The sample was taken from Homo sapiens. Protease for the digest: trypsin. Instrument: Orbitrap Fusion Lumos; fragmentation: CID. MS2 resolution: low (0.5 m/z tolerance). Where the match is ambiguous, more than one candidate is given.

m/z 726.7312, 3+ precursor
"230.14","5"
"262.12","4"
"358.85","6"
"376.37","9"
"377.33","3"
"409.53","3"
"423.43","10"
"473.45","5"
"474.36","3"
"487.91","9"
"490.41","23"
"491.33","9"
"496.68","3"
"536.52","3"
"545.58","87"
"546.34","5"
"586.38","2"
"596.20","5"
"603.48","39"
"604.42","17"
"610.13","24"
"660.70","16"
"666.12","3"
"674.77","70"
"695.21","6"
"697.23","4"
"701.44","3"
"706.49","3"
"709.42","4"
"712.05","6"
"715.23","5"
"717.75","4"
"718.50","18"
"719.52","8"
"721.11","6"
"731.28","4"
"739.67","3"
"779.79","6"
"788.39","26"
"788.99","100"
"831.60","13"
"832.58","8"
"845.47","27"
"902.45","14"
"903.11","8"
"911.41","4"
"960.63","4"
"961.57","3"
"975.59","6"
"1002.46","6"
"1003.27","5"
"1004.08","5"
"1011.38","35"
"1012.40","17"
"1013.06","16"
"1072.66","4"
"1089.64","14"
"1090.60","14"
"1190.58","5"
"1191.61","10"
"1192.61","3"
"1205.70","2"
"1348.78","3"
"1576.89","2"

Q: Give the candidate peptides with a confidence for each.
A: [+229.1629]-K[+229.1629]EEEDEELDLNK[+229.1629] (prob. 99%)

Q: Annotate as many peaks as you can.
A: 358.85 [b(2)++], 376.37 [y(1)], 377.33 [y(1) 13C], 423.43 [b(3)++], 473.45 [y(2)-NH3], 487.91 [b(4)++], 490.41 [y(2)], 491.33 [y(2) 13C], 545.58 [y(7)++ or b(5)++], 586.38 [y(3)-NH3], 603.48 [y(3)], 604.42 [y(3) 13C], 610.13 [b(6)++], 674.77 [b(7)++], 701.44 [y(4)-NH3], 718.50 [y(4)], 719.52 [y(4) 13C], 788.39 [b(9)++], 831.60 [y(5)], 832.58 [y(5) 13C], 902.45 [b(11)++], 960.63 [y(6)], 1089.64 [y(7) or b(5)]

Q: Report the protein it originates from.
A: Wings apart-like protein homolog (WAPL, Q7Z5K2), residues 1096 to 1107.